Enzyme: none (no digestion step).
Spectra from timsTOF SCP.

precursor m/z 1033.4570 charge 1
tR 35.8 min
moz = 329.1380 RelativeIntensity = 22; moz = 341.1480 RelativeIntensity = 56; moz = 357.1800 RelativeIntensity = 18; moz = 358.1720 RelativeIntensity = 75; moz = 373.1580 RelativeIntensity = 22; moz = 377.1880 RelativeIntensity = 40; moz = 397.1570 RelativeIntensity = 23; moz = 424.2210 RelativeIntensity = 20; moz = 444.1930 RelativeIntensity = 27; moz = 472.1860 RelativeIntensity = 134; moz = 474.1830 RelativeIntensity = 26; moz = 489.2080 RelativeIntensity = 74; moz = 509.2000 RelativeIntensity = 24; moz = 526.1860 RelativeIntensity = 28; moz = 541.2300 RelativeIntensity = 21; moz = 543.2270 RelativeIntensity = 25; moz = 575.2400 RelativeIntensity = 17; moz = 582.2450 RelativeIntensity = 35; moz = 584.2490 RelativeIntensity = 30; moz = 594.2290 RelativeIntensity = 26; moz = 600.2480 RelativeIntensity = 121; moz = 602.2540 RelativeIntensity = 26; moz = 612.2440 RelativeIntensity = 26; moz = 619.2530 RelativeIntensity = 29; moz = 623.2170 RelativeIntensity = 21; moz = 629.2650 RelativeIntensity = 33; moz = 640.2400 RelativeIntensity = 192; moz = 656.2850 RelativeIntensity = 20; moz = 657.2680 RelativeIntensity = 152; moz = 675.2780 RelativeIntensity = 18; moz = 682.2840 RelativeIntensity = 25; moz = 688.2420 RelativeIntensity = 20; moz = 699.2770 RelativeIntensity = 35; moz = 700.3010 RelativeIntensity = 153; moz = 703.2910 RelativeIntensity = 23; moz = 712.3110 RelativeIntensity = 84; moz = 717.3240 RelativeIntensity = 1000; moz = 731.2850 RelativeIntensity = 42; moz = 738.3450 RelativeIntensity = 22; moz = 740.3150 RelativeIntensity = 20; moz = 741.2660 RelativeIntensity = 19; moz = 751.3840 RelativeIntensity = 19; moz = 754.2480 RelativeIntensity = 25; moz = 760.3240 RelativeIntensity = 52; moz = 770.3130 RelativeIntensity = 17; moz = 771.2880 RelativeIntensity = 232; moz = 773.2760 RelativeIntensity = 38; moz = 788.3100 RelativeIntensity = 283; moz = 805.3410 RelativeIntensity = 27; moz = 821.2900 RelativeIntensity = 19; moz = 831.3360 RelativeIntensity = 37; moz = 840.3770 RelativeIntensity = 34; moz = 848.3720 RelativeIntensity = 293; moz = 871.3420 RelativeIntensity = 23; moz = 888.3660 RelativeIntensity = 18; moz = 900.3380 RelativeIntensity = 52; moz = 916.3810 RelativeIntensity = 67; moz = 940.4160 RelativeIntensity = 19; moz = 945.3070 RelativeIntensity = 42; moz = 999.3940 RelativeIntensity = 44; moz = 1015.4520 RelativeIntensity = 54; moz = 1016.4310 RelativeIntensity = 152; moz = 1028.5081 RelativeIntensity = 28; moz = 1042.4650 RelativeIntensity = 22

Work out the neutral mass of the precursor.
It comes to 1032.450 Da, via (m/z − 1.00728) × 1.

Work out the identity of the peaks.
377.1880: y3 +MQV
717.3240: y6 +PEN
848.3720: y7 +M
543.2270: b5
657.2680: b6 +N
788.3100: b7 +M
916.3810: b8 +Q
602.2540: y5-H2O
700.3010: y6-NH3
831.3360: y7-NH3
397.1570: b4-NH3
640.2400: b6-NH3
770.3130: b7-H2O
771.2880: b7-NH3
760.3240: a7
888.3660: a8
1015.4520: p-H2O
1016.4310: p-NH3
341.1480: internal PEN
472.1860: internal MPEN
600.2480: internal PENMQ

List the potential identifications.
GQMPENMQV - 0.99

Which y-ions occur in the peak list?
y3, y6 and y7.

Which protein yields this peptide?
Nuclear receptor subfamily 5 group A member 2 (NR5A2, O00482), residues 60 to 68.

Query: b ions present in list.
b5, b6, b7 and b8.

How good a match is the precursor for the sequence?
The calculated m/z equals 1033.4441; accordingly, the error equals +12.5 ppm.